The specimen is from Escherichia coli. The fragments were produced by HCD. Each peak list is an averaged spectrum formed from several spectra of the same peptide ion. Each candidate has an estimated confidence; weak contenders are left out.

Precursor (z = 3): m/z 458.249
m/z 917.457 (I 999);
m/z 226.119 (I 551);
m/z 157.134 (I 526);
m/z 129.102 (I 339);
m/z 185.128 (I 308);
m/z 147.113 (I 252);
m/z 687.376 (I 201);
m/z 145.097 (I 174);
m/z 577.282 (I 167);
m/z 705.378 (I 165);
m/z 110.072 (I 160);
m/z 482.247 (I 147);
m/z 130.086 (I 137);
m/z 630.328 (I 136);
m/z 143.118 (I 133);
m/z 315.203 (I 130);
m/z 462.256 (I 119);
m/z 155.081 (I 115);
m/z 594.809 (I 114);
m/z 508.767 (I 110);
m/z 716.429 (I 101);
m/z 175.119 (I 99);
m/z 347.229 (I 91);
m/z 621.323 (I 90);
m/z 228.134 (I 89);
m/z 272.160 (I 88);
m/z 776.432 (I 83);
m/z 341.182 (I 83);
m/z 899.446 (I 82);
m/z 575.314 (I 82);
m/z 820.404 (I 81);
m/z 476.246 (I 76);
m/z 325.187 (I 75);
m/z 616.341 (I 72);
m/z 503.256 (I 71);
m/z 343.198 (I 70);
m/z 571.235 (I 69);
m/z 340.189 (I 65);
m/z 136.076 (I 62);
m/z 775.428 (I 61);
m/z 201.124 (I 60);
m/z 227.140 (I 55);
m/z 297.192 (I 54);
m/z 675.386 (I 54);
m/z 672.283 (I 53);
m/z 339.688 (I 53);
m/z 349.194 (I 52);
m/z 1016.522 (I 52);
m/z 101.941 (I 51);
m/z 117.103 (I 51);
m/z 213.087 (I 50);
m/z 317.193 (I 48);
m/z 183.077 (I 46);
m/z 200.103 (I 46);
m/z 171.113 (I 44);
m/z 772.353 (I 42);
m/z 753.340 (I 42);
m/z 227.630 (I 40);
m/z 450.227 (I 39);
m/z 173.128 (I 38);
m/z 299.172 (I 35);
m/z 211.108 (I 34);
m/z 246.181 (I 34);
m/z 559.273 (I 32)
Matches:
#1 IATAVPDKN(deam)DTVK [99%]
Theoretical neutral mass: 1371.7246 Da; Matched intensity: 59%; Bond coverage: 11 of 12; Source protein: Thiosulfate sulfurtransferase PspE (pspE, P23857); Order not fixed by the main ion series: T3-A4
Fragment assignments: {"y1-H2O": 129.102, "y1-NH3": 130.086, "internal-AV-CO": 143.118, "y1": 147.113, "a2": 157.134, "internal-AV": 171.113, "internal-TV-CO": 173.128, "b2": 185.128, "internal-TV": 201.124, "internal-PD": 213.087, "y2": 246.181, "internal-TAV": 272.160, "internal-PDK": 341.182, "internal-ATAV": 343.198, "y3": 347.229, "y8-H2O(2+)": 450.227, "y4": 462.256, "y9(2+)": 508.767, "y5-H2O": 559.273, "internal-PDKN(deam)D": 571.235, "y5": 577.282, "y11(2+)": 594.809, "y12-H2O(2+)": 621.323, "y12(2+)": 630.328, "internal-PDKN(deam)DT": 672.283, "y6": 705.378, "y7": 820.404, "y8-H2O": 899.446, "y8": 917.457, "y9": 1016.522}